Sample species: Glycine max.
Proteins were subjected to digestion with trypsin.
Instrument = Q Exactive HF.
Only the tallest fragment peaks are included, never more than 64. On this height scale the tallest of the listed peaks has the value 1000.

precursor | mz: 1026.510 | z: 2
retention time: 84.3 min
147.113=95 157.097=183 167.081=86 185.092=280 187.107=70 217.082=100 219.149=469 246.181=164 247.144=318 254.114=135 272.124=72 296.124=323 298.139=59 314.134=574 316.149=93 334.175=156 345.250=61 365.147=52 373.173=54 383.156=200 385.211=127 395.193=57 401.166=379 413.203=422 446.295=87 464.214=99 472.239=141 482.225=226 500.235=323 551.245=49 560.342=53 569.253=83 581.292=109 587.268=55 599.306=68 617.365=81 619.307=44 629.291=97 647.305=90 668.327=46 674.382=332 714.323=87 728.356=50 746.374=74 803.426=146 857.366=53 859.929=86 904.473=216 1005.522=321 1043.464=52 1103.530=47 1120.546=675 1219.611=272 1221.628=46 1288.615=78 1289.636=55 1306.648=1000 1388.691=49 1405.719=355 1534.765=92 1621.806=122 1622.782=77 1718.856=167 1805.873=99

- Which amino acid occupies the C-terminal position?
  The residue is lysine (K).

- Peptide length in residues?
  Residues: 20.

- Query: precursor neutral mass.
  M = (m/z − 1.00728) × 2 = 2051.005 Da.

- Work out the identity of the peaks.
  y(1)+ (147.113); internal SP-CO (157.097); internal SP-H2O (167.081); internal SP (185.092); internal VS (187.107); internal SE (217.082); a(2)+ (219.149); y(2)+ (246.181); b(2)+ (247.144); internal SPS-H2O (254.114); internal SPS (272.124); internal PSE-H2O (296.124); internal SEV-H2O (298.139); internal PSE (314.134); internal SEV (316.149); b(3)+ (334.175); y(3)+ (345.250); internal SPSE (401.166); internal PSEV (413.203); y(4)+ (446.295); internal PSEVS (500.235); y(5)+ (560.342); internal PSEVSV (599.306); y(6)+ (617.365); a(6)+ (619.307); b(6)-H2O+ (629.291); b(6)+ (647.305); y(7)+ (674.382); b(7)-H2O+ (728.356); b(7)+ (746.374); y(8)+ (803.426); y(17)++ (859.929); y(9)+ (904.473); y(10)+ (1005.522); y(11)-NH3+ (1103.530); y(11)+ (1120.546); y(12)+ (1219.611); y(13)-NH3+ (1289.636); y(13)+ (1306.648); y(14)-NH3+ (1388.691); y(14)+ (1405.719); y(15)+ (1534.765); y(16)+ (1621.806); y(17)+ (1718.856); y(18)+ (1805.873)

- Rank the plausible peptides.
  FVSPSEVSVDTTEGGNTVVK
Confidence: firm

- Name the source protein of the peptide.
  Leghemoglobin reductase (LOC100788043, I1MRV6), residues 150 to 169.